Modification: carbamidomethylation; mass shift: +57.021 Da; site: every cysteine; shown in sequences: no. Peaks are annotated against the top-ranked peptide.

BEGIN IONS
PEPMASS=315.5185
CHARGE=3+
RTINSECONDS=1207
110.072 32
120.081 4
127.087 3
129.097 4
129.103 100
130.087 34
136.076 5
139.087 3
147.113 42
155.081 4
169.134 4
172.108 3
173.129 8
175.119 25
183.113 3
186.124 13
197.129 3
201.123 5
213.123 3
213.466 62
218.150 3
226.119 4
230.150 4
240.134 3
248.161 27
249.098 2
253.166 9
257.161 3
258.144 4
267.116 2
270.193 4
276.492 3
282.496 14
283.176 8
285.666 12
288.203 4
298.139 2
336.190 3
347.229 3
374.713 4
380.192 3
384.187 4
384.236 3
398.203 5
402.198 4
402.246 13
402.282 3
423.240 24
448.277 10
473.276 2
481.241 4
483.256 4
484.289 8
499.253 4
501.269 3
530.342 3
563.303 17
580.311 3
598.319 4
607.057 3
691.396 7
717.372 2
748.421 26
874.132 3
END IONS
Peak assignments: 129.103 (y1-H2O), 130.087 (y1-NH3), 147.113 (y1), 169.134 (a2), 183.113 (b4-NH3 2+), 197.129 (b2), 230.150 (y2-H2O), 240.134 (b5-H2O 2+), 248.161 (y2), 282.496 (y8 3+), 283.176 (internal PGK), 347.229 (y3), 374.713 (y7 2+), 398.203 (internal PGKD), 402.198 (internal GKDT), 423.240 (y8 2+), 448.277 (y4), 499.253 (internal PGKDT), 563.303 (y5), 580.311 (b6-H2O), 598.319 (b6), 691.396 (y6), 748.421 (y7)
Plausible peptides:
1) VPGKDTVTK, near certain
Chemical formula: C41H73N11O14 | Calculated mass: 943.5338 Da | Precursor error: -0.2 ppm | Matched intensity: 55% | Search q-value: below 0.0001 | From protein: Trifunctional enzyme subunit beta, mitochondrial (HADHB, P55084) | Residues: 269-277 | Taxon: Homo sapiens | Precursor neutral mass: 943.534 Da | Residues whose order the peaks leave open: none

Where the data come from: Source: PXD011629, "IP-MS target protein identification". Recorded for this sample: material: SDS-PAGE gel band of immunoprecipitate; treatment: immunoprecipitation with monoclonal antibody; extract: antibody pull-down, in-gel digest. Protein digestion was performed with trypsin. Fragmented using HCD.